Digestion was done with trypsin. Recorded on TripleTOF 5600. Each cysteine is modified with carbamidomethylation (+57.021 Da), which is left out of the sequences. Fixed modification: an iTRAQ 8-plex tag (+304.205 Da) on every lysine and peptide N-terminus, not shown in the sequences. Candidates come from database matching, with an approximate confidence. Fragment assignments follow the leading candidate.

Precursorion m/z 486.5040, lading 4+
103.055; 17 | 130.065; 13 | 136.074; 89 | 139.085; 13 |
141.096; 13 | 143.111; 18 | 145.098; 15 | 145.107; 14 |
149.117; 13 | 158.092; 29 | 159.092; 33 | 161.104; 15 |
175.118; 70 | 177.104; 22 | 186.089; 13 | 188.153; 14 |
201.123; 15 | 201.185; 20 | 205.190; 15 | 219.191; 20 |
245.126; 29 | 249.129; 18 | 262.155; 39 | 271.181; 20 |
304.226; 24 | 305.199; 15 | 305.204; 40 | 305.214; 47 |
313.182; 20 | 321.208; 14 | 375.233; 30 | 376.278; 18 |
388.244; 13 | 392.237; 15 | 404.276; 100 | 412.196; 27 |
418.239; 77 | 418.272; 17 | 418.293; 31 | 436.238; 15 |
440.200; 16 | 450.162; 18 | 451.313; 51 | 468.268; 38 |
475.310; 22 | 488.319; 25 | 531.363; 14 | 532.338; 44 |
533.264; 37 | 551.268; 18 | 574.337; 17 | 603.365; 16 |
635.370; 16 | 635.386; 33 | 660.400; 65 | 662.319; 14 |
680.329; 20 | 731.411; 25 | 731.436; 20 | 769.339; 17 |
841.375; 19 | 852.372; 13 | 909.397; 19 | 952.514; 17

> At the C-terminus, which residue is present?
Arginine [R].

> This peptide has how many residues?
Residues: 18.

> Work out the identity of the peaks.
y1-17 158.092
y1 175.118
y2-17 245.126
y2 262.155
a1 376.278
b1 404.276
y4 418.239
b2 475.310
b3 532.338
y5 533.264
b4 603.365
b5 660.400
y6-18 662.319
y6 680.329
b6 731.436
y8 852.372
y9 909.397

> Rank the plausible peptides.
VAGAGAVGFGGDFDGVSR
Probability: 99%

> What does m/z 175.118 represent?
The ion y1 gives the peak at m/z 175.118; it corresponds to the last residue (R), charge 1+.